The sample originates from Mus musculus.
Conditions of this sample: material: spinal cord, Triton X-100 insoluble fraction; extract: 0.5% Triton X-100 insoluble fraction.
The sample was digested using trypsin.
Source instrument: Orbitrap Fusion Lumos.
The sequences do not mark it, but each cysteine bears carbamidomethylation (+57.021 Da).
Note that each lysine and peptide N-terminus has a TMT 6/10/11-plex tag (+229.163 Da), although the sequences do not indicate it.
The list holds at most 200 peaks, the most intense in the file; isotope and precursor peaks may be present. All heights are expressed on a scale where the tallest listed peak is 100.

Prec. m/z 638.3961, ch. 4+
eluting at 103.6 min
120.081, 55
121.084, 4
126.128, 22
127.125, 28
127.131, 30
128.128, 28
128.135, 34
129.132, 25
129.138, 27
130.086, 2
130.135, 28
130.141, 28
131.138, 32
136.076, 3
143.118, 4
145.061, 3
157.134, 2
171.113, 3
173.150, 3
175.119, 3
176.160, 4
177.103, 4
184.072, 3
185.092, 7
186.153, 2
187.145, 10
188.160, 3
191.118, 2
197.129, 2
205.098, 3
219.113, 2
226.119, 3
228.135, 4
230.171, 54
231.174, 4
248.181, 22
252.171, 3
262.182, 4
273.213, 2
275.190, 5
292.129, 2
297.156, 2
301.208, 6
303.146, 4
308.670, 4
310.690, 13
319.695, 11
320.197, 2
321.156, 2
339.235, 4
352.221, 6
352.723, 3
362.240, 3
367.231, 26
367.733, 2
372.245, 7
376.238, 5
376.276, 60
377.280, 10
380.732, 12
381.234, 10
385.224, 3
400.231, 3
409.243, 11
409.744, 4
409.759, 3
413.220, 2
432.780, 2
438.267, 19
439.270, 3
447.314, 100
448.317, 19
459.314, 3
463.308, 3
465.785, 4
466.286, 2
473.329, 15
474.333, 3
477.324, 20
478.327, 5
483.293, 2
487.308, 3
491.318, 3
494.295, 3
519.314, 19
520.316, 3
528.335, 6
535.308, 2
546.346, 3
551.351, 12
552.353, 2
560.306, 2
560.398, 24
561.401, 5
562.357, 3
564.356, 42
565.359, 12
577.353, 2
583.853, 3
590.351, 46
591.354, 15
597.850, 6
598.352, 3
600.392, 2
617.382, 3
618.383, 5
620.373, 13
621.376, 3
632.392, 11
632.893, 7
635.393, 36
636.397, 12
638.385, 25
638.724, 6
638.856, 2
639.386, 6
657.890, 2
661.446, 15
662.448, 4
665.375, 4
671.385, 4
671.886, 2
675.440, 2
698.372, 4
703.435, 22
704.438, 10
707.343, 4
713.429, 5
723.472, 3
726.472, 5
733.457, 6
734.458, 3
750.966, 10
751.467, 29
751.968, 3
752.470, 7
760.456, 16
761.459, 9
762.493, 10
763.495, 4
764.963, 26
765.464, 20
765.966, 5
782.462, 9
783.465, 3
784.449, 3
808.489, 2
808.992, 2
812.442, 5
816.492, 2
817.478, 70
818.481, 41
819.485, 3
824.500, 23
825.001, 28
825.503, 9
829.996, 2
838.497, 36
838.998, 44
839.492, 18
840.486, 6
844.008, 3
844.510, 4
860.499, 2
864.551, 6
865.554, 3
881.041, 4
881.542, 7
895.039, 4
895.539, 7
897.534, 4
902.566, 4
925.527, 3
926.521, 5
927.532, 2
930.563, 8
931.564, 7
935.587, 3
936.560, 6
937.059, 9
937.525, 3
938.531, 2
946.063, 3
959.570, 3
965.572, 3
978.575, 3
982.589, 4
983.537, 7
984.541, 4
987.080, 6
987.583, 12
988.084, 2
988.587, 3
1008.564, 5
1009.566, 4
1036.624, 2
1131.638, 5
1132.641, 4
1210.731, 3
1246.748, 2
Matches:
  HALSLIATARPPAFITTIAK: 99%
Mods: only the fixed ones; Molecular formula: C113[13C]8H202N28[15N]2O29; Monoisotopic mass: 2549.5463 Da; Mass error: +3.5 ppm; Intensity explained: 54%; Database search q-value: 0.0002; From protein: WD repeat-containing protein 7 (Wdr7, Q920I9); Position in protein: 1256-1275; Organism: Mus musculus; Precursor neutral mass: 2549.555 Da
Peak assignments:
immonium F 120.08
immonium F M+1 121.08
tag reporter 126.13
tag reporter 127.13
tag reporter 127.13
tag reporter 128.13
tag reporter 128.14
tag reporter 129.13
tag reporter 129.14
tag reporter 130.14
tag reporter 130.14
tag reporter 131.14
internal-AF-CO 191.12
internal-AF 219.11
cleaved tag 230.17
cleaved tag M+1 231.17
b4-H2O²⁺ 310.69
b4²⁺ 319.70
b4²⁺ M+1 320.20
a1 339.24
b1 367.23
b5²⁺ 376.24
y1 376.28
y1 M+1 377.28
internal-ATAR 400.23
internal-PPAF 413.22
b6²⁺ 432.78
b2 438.27
b2 M+1 439.27
y2 447.31
y2 M+1 448.32
b3 551.35
b3 M+1 552.35
y3 560.40
y3 M+1 561.40
b4-H2O 620.37
b4-H2O M+1 621.38
b10²⁺ 632.39
b10²⁺ M+1 632.89
y10-H2O²⁺ 635.39
y4 661.45
y4 M+1 662.45
a5 723.47
b5-H2O 733.46
b5-H2O M+1 734.46
b5 751.47
b5 M+1 752.47
y5 762.49
y5 M+1 763.50
b13²⁺ 764.96
b13²⁺ M+1 765.46
b13²⁺ M+2 765.97
y13²⁺ 808.49
y13²⁺ M+1 808.99
b14²⁺ 838.50
b14²⁺ M+1 839.00
y14²⁺ 844.01
y14²⁺ M+1 844.51
b6 864.55
b6 M+1 865.55
b15²⁺ 895.04
b15²⁺ M+1 895.54
b7 935.59
b16-H2O²⁺ 936.56
b16-H2O²⁺ M+1 937.06
b17-H2O²⁺ 987.08
b17-NH3²⁺ 987.58
b17-NH3²⁺ M+1 988.08
b17-NH3²⁺ M+2 988.59
b10-NH3 1246.75
Apparently also in the isolation window: AAFALGGLGSGFASTK (3+), giving b2 372.25, y2 477.32, b3 519.31, y3 564.36, b4 590.35, b5 703.44, b6 760.46, y5 782.46, b7 817.48, y7 926.52, b8 930.56, y8 983.54, b11 1131.64